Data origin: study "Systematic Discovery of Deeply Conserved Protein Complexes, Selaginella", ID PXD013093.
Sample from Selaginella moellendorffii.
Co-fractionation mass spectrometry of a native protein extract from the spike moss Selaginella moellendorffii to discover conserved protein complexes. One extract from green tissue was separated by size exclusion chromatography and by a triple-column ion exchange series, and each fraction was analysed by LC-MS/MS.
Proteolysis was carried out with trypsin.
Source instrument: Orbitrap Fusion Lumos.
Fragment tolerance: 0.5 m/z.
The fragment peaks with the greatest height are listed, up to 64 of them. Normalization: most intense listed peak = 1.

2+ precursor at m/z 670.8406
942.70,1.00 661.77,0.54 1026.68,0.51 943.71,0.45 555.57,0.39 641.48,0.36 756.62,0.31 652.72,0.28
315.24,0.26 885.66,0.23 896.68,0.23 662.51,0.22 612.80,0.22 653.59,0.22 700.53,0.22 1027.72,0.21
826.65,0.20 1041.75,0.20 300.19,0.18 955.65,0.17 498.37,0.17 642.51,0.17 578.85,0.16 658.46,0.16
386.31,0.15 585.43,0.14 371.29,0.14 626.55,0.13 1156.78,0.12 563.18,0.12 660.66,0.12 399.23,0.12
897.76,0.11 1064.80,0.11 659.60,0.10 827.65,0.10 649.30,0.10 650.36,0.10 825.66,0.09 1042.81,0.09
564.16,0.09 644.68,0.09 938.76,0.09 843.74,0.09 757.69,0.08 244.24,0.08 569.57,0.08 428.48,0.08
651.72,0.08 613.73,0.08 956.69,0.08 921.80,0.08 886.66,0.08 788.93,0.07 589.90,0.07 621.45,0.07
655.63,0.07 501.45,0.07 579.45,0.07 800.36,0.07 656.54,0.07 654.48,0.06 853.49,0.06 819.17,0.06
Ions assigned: y4 386.31, y7 +PSA 641.48, y8 +D 756.62, y9 +E 885.66, y10 +G 942.70, y11 +V 1041.75, y12 +D 1156.78, b6 585.43, b7 +D 700.53, b10 +PSA 955.65, b11 +A 1026.68, a5 428.48, prec-H2O^2+ 661.77, y7 isotope 642.51, y8 isotope 757.69, y9 isotope 886.66, y10 isotope 943.71, b10 isotope 956.69, b11 isotope 1027.72, y11 isotope 1042.81
Peptide: ALDVGEDPSAAPAK [0.99]
Modifications: none
Mass error: +3.5 ppm
Explained intensity: 48%
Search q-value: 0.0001
Species: Selaginella moellendorffii
Measured neutral mass: 1339.667 Da